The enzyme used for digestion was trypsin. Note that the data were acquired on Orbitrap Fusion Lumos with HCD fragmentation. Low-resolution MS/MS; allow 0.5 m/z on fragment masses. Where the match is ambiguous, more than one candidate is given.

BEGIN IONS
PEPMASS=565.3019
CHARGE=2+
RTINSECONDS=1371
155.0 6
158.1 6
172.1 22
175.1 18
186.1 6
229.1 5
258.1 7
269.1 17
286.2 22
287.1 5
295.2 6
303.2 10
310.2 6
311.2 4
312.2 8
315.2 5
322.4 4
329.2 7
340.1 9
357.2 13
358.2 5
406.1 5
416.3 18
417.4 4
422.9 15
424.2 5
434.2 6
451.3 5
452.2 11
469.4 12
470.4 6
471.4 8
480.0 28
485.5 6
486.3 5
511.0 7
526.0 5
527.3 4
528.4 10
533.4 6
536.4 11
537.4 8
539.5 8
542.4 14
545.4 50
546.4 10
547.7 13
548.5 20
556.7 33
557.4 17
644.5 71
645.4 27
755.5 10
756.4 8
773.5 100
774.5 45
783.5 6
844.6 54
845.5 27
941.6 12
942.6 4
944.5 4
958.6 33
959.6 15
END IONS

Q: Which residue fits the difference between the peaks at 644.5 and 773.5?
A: Peak-to-peak difference 129.0; matches glutamate (E), residue mass 129.0.

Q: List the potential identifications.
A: GNNAEVEIKR
Confidence: almost certain, 99%

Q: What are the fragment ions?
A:
mz,ion
773.5,y6
644.5,y5
844.6,y7
545.4,y4
774.5,y6 M+1
958.6,y8
556.7,precursor-18^2
480.0,y8^2
845.5,y7 M+1
645.4,y5 M+1
172.1,b2
286.2,b3
175.1,y1
416.3,y3
269.1,b3-17
422.9,y7^2
959.6,y8 M+1
357.2,b4
941.6,y8-17
755.5,y6-18
528.4,y4-17
303.2,y2
546.4,y4 M+1
340.1,b4-17
329.2,a4
258.1,a3
158.1,y1-17
155.0,b2-17
486.3,b5
417.4,y3 M+1
942.6,y8-17 M+1
527.3,y4-18